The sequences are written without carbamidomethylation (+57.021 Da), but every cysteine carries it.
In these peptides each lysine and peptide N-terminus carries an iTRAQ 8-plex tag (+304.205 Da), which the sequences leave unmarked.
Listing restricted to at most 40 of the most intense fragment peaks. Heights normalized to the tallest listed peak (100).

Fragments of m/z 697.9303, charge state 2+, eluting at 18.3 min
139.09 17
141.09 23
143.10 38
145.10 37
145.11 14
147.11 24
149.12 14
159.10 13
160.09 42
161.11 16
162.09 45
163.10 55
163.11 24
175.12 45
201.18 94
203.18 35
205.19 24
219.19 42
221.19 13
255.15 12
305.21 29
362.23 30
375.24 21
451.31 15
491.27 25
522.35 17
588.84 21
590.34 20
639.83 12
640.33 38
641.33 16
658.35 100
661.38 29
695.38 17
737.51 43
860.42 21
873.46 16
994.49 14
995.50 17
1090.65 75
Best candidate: KPGESLR [0.60]
Observed mass: 1393.846 Da
Peak labels: y1 = 175.12, y3 = 375.24, y6-H2O = 640.33, y6-NH3 = 641.33, y6 = 658.35, b1 = 737.51, b5-NH3 = 1090.65

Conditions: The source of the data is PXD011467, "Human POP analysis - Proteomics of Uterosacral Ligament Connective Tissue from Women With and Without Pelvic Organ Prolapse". Source organism: Homo sapiens. Experimental condition: material: uterosacral ligament connective tissue. Protease used: trypsin. Note that the instrument was Q Exactive.